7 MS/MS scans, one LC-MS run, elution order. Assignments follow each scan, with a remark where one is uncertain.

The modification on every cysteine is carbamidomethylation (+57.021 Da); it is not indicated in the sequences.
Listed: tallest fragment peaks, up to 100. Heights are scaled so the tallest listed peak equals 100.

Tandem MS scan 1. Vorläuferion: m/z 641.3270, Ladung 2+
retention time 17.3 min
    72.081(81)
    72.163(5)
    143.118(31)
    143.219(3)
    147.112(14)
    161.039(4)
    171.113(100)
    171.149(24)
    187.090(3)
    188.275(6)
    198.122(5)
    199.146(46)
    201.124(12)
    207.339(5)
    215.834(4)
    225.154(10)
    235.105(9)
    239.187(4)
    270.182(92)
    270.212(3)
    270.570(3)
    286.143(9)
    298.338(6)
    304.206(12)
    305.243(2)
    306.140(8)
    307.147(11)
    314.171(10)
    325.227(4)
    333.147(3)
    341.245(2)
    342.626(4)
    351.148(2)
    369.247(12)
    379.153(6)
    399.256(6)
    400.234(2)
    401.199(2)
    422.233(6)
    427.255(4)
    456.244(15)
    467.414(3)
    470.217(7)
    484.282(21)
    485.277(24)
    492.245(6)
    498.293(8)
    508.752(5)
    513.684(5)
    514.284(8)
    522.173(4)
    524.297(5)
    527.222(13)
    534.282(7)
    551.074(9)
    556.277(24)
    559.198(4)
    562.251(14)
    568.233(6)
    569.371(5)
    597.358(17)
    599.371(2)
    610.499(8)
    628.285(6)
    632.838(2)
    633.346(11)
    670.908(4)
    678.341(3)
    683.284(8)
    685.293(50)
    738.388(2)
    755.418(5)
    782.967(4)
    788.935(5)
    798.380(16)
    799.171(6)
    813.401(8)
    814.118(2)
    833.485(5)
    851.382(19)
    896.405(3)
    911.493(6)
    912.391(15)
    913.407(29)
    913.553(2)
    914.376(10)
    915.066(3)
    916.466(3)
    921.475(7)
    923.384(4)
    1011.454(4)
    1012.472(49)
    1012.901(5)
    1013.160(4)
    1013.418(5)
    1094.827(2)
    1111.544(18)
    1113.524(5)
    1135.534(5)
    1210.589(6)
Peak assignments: y_1+ = 147.112 | y_2+ = 307.147 | y_4+ = 527.222 | y_5+ = 628.285 | y_6+ = 685.293 | y_7+ = 798.380 | y_8+ = 913.407 | y_9+ = 1012.472 | y_10+ = 1111.544 | y_10++ = 556.277 | y_11+ = 1210.589 | b_2+ = 171.113 | b_3+ = 270.182 | b_4+ = 369.247 | b_5+ = 484.282 | b_6+ = 597.358 | b_8+ = 755.418 | b_11+ = 1135.534 | a_2+ = 143.118 | internal VV-CO = 171.149 | internal VV = 199.146 | internal VVD = 314.171 | internal VVDL = 427.255 | imm(V) = 72.081
Assignment: AVVVDLGTGYCK - 99%
Modified residues: only the fixed ones
Monoisotopic mass: 1280.6435 Da
Error: -3.1 ppm
Intensity explained: 60%
Order taken from the database: G9-Y10

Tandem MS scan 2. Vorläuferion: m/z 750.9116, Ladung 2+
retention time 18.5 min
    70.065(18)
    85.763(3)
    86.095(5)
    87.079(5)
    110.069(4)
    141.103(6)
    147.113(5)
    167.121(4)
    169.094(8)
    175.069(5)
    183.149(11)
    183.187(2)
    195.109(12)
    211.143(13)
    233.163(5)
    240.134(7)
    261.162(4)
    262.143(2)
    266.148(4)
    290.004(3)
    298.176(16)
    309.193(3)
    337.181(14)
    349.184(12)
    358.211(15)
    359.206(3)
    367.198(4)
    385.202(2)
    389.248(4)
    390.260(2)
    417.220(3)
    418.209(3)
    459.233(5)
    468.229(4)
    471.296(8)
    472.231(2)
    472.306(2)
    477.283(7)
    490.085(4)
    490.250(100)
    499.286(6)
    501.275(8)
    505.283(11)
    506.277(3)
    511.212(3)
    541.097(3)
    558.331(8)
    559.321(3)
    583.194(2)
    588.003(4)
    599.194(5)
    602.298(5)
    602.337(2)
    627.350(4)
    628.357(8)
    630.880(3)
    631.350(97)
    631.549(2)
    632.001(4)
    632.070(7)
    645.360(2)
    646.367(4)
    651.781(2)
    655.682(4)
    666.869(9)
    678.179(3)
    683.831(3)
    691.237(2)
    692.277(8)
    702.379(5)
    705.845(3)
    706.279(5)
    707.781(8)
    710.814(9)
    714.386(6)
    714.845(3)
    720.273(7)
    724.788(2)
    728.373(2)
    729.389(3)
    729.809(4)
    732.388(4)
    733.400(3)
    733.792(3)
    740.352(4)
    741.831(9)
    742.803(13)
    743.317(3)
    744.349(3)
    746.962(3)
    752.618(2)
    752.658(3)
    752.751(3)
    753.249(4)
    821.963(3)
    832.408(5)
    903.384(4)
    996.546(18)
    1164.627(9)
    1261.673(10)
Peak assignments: none
Assignment: no peptide assigned

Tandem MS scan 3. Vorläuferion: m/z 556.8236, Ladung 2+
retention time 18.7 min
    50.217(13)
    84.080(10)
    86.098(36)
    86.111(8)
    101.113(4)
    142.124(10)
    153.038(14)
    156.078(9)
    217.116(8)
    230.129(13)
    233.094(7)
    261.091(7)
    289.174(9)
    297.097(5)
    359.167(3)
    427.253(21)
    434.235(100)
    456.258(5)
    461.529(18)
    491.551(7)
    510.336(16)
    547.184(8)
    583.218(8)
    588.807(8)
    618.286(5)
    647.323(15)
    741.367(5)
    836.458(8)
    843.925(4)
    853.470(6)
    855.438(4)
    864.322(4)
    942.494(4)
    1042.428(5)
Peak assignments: none
Assignment: not identified

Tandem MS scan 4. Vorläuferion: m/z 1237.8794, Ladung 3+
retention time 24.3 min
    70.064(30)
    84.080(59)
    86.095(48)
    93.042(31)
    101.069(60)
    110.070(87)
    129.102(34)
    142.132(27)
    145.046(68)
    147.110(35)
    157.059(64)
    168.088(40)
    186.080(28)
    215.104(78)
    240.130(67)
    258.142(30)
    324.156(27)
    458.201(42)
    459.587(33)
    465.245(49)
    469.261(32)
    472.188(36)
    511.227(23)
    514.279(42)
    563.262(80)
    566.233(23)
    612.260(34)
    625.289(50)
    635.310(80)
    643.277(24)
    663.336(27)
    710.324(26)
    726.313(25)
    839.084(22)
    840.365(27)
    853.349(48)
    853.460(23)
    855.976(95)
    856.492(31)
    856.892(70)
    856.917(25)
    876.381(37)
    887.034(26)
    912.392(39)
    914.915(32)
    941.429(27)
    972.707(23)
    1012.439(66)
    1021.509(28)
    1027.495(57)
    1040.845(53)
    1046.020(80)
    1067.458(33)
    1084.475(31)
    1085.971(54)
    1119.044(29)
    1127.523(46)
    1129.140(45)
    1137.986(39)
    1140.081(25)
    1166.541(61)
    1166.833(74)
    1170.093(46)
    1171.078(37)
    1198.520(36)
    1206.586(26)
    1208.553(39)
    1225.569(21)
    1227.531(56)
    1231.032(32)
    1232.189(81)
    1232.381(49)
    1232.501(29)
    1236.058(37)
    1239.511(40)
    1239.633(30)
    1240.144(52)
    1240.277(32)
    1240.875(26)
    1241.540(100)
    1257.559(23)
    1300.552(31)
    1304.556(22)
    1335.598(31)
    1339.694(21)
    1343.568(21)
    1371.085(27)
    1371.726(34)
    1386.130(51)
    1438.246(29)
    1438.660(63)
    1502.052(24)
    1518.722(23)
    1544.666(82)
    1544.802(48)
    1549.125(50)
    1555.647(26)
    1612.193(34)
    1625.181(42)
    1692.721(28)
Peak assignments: y_1+ = 147.110 | y_4+ = 563.262 | y_5+ = 710.324 | y_8+ = 1084.475 | y_9+ = 1198.520 | y_10+ = 1335.598 | y_13++ = 856.892 | y_18++ = 1137.986 | y_20++ = 1236.058 | y_22++ = 1386.130 | y_27++ = 1692.721 | b_2+ = 215.104 | b_4+ = 465.245 | b_6+ = 726.313 | b_7+ = 840.365 | b_8+ = 941.429 | b_10+ = 1241.540 | b_21++ = 1257.559 | b_23++ = 1371.085 | y_1-H2O+ = 129.102 | y_2-NH3+ = 258.142 | y_8-NH3+ = 1067.458 | y_20-NH3++ = 1227.531 | b_10-H2O++ = 612.260 | b_15-H2O++ = 876.381 | precursor-NH3+++ = 1232.189 | imm(P) = 70.064 | imm(K-NH3) = 84.080 | imm(L/I) = 86.095 | imm(H) = 110.070
Assignment: DVLHCTNTWNPVCATDDITYHNICTFCQQK - 99%
Modified residues: only the fixed ones
Monoisotopic mass: 3710.6011 Da
Error: +4.1 ppm
Intensity explained: 32%
Order taken from the database: D1-V2, C5-T6, W9-N10, P11-V12, C13-D17, I18-Y20, C24-T25, C27-Q29

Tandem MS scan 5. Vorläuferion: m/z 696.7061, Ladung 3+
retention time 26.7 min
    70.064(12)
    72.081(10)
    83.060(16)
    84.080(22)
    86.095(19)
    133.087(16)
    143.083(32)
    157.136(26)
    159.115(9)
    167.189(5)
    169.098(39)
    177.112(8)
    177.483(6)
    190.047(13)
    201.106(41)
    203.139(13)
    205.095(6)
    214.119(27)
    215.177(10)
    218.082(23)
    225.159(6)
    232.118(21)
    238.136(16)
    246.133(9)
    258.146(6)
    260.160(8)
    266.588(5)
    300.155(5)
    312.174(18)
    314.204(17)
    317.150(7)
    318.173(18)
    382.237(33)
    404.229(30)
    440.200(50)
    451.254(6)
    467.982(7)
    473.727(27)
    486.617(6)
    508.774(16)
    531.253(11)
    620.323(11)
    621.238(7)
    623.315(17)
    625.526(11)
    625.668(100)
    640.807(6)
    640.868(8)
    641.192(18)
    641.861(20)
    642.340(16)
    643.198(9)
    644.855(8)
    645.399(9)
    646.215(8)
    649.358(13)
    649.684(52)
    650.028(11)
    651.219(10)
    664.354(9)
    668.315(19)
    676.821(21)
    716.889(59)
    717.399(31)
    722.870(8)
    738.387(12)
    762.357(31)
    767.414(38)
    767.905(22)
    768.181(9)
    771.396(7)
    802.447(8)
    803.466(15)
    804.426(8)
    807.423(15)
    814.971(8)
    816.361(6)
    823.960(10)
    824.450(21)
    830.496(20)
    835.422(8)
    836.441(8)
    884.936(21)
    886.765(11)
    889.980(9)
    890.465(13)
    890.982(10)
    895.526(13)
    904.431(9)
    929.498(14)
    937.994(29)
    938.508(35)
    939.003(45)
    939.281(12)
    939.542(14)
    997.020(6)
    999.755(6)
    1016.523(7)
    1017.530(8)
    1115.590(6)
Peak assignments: y_2+ = 312.174 | y_8+ = 1016.523 | y_8++ = 508.774 | y_9+ = 1115.590 | y_12++ = 716.889 | y_13++ = 767.414 | y_14++ = 823.960 | y_16++ = 937.994 | y_16+++ = 625.668 | b_2+ = 143.083 | b_3+ = 214.119 | b_16++ = 824.450 | y_16-NH3++ = 929.498 | imm(P) = 70.064 | imm(V) = 72.081 | imm(L/I) = 86.095 | y_8+ isotope = 1017.530
Assignment: AAAPMLTGFLVLHVEPEHR - 99%
Modified residues: none
Monoisotopic mass: 2087.0986 Da
Error: -1.0 ppm
Intensity explained: 25%
Order taken from the database: P4-M5, G8-L10, L12-P16, H18-R19

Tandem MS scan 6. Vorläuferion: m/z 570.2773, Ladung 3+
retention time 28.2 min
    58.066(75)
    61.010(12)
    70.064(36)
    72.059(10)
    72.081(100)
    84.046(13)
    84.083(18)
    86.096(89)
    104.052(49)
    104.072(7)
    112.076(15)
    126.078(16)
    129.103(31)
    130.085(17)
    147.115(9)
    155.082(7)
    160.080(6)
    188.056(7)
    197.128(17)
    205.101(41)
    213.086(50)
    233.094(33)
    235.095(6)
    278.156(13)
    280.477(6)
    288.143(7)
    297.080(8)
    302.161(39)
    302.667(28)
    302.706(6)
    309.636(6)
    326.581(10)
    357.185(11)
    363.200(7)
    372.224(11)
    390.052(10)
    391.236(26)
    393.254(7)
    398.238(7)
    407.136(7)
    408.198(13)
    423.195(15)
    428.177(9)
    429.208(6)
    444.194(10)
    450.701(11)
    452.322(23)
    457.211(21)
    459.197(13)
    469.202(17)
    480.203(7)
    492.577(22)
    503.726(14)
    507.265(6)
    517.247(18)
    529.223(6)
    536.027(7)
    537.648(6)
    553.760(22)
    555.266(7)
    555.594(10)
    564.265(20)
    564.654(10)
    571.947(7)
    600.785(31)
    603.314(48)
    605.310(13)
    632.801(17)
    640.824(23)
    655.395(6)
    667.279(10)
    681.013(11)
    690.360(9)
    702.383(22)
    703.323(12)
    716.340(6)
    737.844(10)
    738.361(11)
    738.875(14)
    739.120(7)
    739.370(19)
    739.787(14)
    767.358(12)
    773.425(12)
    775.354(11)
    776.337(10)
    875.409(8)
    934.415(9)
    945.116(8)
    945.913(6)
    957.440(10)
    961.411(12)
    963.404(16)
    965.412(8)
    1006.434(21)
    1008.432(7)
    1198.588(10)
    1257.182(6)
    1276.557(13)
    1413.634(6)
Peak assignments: none
Assignment: none found

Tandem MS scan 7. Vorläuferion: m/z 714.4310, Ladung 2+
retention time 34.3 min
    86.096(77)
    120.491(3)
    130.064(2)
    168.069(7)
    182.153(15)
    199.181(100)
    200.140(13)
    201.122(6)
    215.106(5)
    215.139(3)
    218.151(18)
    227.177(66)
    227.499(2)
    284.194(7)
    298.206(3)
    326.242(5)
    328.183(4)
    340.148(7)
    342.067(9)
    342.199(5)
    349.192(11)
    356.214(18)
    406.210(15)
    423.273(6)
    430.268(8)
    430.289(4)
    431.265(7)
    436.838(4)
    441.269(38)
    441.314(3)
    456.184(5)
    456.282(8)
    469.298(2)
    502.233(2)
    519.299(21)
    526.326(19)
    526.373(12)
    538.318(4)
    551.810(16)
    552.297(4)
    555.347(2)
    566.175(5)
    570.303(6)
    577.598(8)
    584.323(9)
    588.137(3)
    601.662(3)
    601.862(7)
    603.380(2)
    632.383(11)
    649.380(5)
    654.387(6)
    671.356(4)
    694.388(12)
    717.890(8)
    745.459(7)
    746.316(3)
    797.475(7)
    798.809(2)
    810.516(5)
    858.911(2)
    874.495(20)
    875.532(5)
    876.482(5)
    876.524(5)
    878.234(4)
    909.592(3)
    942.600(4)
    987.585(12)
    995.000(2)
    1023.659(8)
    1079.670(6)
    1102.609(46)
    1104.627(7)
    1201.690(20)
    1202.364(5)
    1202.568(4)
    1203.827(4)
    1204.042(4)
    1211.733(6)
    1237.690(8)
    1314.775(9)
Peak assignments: y_2+ = 218.151 | y_3+ = 349.192 | y_4+ = 406.210 | y_5+ = 519.299 | y_6+ = 632.383 | y_7+ = 745.459 | y_8+ = 874.495 | y_9+ = 987.585 | y_10+ = 1102.609 | y_10++ = 551.810 | y_11+ = 1201.690 | y_12+ = 1314.775 | b_2+ = 227.177 | b_3+ = 326.242 | b_4+ = 441.269 | b_10+ = 1079.670 | y_2-H2O+ = 200.140 | y_2-NH3+ = 201.122 | y_12-NH3++ = 649.380 | a_2+ = 199.181 | internal LLG = 284.194 | internal LELL = 469.298 | imm(L/I) = 86.096
Assignment: LLVDLELLLGMAK - 99%
Modified residues: none
Monoisotopic mass: 1426.8469 Da
Error: +0.4 ppm
Intensity explained: 61%
Order taken from the database: A12-K13

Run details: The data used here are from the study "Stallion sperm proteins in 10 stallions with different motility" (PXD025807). The sample was obtained from Equus caballus. Conditions of this sample: material: spermatozoa; method: reversed-phase UHPLC, positive ESI, Q-TOF, auto MS/MS, label-free. enzyme=trypsin. How were the ions fragmented? By CID.